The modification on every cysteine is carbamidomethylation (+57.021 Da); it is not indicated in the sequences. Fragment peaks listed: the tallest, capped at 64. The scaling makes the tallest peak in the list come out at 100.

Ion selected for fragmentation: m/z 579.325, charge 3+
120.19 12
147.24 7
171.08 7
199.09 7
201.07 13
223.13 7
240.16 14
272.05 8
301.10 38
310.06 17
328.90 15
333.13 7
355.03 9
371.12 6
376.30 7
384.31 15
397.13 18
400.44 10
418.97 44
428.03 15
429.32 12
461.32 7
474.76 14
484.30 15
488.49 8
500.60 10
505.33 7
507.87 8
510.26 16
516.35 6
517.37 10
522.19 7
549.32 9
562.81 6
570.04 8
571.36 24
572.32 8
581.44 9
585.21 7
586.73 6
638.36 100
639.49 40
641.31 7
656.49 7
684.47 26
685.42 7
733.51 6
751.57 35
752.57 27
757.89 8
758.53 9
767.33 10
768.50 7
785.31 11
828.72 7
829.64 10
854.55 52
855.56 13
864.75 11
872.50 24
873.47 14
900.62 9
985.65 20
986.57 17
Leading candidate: DRLDALTSLLGALSYK - 99%
Mods: none | Theoretical neutral mass: 1734.9516 Da | Share of listed intensity explained: 52% | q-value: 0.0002 | Organism: Methylorubrum extorquens
Peak assignments: {"y6": 638.36, "b8-H2O": 854.55, "y6 13C": 639.49, "y7": 751.57, "b6": 684.47, "b5": 571.36, "b8": 872.50, "b9": 985.65, "y3": 397.13, "y2": 310.06, "y4": 510.26, "b9-H2O 2+": 484.30, "b8 13C": 873.47, "b8-H2O 13C": 855.56, "b7": 785.31, "y8": 864.75, "y5": 581.44, "b5 13C": 572.32, "b2": 272.05, "a6": 656.49, "y7 2+": 376.30, "y3 2+": 199.09, "b6 13C": 685.42, "y1": 147.24}

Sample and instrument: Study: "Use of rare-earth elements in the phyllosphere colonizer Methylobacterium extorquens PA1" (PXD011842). This sample is of Methylorubrum extorquens PA1 origin. The sample: strain: PA1; material: bacterial cells. enzyme=trypsin. Spectra were acquired by HCD fragmentation; the instrument was Orbitrap Fusion. Fragment tolerance: 0.5 m/z.